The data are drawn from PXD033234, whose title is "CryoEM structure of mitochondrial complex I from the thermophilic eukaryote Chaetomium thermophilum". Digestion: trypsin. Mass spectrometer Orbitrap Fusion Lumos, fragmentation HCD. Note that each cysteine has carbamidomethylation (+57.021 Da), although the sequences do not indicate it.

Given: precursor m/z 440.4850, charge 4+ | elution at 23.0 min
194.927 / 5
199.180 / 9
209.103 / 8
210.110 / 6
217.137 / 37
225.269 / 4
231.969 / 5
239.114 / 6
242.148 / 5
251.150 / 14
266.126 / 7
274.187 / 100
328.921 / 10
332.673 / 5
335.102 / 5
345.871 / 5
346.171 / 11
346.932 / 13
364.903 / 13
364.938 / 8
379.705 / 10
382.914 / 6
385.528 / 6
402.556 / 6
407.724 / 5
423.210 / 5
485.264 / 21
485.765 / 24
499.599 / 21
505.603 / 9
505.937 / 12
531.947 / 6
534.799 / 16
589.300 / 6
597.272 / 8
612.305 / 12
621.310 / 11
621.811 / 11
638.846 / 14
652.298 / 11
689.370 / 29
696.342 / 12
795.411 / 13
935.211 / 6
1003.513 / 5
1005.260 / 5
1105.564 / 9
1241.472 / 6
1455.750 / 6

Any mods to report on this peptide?
No modifications to list.

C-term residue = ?
Arginine (R).

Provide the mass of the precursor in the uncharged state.
1757.911 Da, obtained as 4 × (m/z − 1.00728).

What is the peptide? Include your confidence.
1. MLHTAHVVNRNPDVR - 99%

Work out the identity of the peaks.
209.10 internal AH | 217.14 a2 | 239.11 internal HT | 251.15 internal LH | 274.19 y2 | 346.17 b6++ | 402.56 y10+++ | 407.72 y14++++ | 485.26 y8++ | 485.77 y8++ isotope | 505.60 y13+++ | 505.94 y13+++ isotope | 534.80 y9++ | 638.85 y11++ | 689.37 y12++ | 1003.51 b9